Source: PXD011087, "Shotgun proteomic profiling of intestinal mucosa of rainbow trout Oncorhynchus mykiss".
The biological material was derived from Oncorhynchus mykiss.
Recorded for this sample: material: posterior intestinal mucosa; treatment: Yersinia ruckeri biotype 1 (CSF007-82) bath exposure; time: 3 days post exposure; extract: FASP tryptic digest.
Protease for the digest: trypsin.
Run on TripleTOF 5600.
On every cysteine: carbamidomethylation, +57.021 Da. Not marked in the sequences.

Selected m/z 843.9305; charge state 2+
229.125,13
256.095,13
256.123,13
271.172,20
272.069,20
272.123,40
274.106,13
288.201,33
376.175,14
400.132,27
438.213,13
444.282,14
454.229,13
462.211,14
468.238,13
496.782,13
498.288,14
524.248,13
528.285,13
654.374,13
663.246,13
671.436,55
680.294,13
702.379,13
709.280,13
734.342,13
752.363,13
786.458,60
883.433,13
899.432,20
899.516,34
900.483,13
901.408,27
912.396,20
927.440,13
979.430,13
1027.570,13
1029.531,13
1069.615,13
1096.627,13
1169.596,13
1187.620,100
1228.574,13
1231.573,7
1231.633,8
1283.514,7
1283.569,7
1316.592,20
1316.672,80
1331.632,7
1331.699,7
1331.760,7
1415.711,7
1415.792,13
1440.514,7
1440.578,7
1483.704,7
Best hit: GDVVECQIDQVGVIR
Posterior probability: 99%
Modifications: only the fixed ones
Molecular formula: C70H119N21O25S
Calculated monoisotopic mass: 1685.8407 Da
Mass error: +3.4 ppm
Intensity explained: 41%
Bonds covered: 7 of 14
Measured neutral mass: 1685.846 Da
Fragment ions: 271.172 -> y2-NH3, 272.123 -> b3, 288.201 -> y2, 786.458 -> y7, 899.516 -> y8, 901.408 -> b8, 1027.570 -> y9, 1169.596 -> y10-H2O, 1187.620 -> y10, 1283.569 -> b12-NH3, 1316.672 -> y11, 1415.711 -> y12